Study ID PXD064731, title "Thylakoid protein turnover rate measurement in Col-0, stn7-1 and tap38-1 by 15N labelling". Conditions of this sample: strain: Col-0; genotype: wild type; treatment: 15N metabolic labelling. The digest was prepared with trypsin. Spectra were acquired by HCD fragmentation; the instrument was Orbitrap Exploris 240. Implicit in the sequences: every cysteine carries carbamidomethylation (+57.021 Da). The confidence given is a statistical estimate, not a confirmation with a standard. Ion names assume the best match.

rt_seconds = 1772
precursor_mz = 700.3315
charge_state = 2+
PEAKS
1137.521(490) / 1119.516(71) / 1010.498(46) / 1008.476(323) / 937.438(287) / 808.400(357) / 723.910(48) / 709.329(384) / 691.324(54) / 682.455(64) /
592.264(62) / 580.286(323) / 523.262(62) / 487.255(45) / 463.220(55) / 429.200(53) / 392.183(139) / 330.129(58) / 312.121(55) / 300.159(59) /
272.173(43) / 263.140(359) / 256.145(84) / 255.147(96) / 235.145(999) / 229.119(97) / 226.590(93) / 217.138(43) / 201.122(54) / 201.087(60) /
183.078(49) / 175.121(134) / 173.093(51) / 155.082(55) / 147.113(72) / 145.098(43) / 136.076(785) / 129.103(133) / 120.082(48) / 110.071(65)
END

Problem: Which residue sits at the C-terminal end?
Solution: The residue is arginine (R).

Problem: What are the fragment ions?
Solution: 175.12 y1 +R; 523.26 y5; 580.29 y6 +G; 709.33 y7 +E; 808.40 y8 +V; 937.44 y9 +E; 1008.48 y10 +A; 1137.52 y11 +E; 263.14 b2 +YV; 392.18 b3 +E; 463.22 b4 +A; 592.26 b5 +E; 1119.52 y11-H2O; 235.15 a2; 173.09 internal EA-CO; 183.08 internal EA-H2O; 201.09 internal EA; 201.12 internal VE-CO; 229.12 internal VE; 300.16 internal VEA; 312.12 internal EAE-H2O; 330.13 internal EAE; 429.20 internal VEAE; 120.08 immonium F; 136.08 immonium Y

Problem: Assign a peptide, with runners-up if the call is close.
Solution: YVEAEVEGGGFSR (confident, 99%)

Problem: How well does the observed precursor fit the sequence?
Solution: Calculated m/z: 700.3281; error: +4.9 ppm.